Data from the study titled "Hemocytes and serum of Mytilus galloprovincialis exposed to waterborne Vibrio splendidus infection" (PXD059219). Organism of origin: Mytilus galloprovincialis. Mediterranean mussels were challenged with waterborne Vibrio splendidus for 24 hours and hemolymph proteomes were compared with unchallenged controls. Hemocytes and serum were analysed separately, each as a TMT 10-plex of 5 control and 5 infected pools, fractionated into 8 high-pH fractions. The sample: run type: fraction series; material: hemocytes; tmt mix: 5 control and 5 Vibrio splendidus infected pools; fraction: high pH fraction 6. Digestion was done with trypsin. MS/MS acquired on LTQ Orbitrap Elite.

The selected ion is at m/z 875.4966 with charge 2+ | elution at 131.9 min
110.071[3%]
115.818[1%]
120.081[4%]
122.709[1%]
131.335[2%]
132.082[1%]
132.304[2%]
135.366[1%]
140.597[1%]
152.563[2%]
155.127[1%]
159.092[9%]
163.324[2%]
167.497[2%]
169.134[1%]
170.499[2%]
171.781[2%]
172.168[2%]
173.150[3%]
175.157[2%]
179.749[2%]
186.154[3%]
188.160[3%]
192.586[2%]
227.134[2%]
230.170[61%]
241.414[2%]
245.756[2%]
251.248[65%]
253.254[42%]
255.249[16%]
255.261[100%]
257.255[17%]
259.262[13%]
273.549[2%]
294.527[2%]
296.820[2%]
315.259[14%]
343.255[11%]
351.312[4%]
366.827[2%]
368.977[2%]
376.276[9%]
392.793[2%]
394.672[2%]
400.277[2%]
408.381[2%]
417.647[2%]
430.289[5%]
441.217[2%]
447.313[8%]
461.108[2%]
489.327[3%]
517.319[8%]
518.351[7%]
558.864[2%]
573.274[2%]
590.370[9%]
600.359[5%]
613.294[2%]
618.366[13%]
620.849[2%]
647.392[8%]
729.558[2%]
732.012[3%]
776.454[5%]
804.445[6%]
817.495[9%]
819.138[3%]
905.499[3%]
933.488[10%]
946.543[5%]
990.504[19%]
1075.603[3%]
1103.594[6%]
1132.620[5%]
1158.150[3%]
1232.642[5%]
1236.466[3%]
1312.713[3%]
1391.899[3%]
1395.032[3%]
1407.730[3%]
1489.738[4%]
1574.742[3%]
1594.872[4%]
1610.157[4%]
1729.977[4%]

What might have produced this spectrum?
(tmt)-LSSTWEGIEAAK(tmt), secure, 99%

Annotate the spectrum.
376.276 y1, 447.313 y2, 518.351 y3, 647.392 y4, 817.495 y6, 946.543 y7, 1132.620 y8, 1407.730 y11, 343.255 b1, 430.289 b2, 517.319 b3, 618.366 b4, 804.445 b5, 933.488 b6, 990.504 b7, 1103.594 b8, 1232.642 b9, 600.359 b4-H2O, 315.259 a1, 489.327 a3, 590.370 a4, 776.454 a5, 905.499 a6, 1075.603 a8, 159.092 imm(W), 230.170 whole tag

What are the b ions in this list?
b1, b2, b3, b4, b5, b6, b7, b8 and b9.